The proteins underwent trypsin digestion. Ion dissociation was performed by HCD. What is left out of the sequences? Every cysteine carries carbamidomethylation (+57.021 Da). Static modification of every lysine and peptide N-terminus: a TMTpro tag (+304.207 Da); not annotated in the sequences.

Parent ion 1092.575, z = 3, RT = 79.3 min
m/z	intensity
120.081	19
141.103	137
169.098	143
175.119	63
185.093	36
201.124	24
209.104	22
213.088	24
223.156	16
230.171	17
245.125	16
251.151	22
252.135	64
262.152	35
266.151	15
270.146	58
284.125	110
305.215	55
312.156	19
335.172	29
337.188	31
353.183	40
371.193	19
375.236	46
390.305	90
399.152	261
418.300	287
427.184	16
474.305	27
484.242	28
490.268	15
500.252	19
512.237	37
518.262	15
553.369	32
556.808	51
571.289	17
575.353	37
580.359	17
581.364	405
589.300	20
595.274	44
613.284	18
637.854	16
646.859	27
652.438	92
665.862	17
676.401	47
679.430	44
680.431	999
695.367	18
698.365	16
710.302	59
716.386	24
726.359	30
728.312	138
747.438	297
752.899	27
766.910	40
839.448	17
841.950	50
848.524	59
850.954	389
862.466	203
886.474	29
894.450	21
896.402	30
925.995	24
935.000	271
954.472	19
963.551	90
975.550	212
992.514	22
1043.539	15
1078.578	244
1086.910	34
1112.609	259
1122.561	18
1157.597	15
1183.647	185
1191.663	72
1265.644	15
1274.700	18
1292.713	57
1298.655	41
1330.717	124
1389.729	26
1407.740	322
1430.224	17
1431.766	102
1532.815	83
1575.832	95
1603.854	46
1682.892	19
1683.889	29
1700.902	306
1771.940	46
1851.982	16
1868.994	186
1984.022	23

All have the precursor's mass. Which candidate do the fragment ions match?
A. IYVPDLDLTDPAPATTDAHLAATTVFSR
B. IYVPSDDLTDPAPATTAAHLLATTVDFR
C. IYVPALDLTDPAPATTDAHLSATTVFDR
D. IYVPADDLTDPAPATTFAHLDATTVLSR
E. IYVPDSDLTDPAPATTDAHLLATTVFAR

Candidate D: IYVPADDLTDPAPATTFAHLDATTVLSR.

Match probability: 99%
Fragment ions:
ion	m/z
immonium F	120.081
int PA-CO	141.103
int PA	169.098
y1+	175.119
int DP-CO	185.093
int TV	201.124
int AH	209.104
int DP	213.088
int HL-CO	223.156
y2-NH3+	245.125
int HL	251.151
int PAT-H2O	252.135
y2+	262.152
int PAP	266.151
int PAT	270.146
int PAD	284.125
intact tag	305.215
int PAPA	337.188
int PATT	371.193
y3+	375.236
a1+	390.305
int PADD	399.152
b1+	418.300
y4+	474.305
int PADDL	512.237
int PATTF	518.262
a2+	553.369
y10++	556.808
y5+	575.353
b2+	581.364
int PATTFA	589.300
int PADDLT	613.284
a3+	652.438
y12++	665.862
y6+	676.401
b3+	680.431
y13++	716.386
y7+	747.438
y14++	766.910
y16-H2O++	841.950
b5+	848.524
y16++	850.954
y8+	862.466
y17++	886.474
y18-H2O++	925.995
y18++	935.000
b6+	963.551
y9+	975.550
y19++	992.514
b7+	1078.578
prec-NH3+++	1086.910
y10+	1112.609
y11+	1183.647
b8+	1191.663
b9-H2O+	1274.700
b9+	1292.713
y25++	1298.655
y12+	1330.717
b10-H2O+	1389.729
b10+	1407.740
y13+	1431.766
y14+	1532.815
b12+	1575.832
y15+	1603.854
y16-H2O+	1682.892
y16-NH3+	1683.889
y16+	1700.902
y17+	1771.940
y18-NH3+	1851.982
y18+	1868.994
y19+	1984.022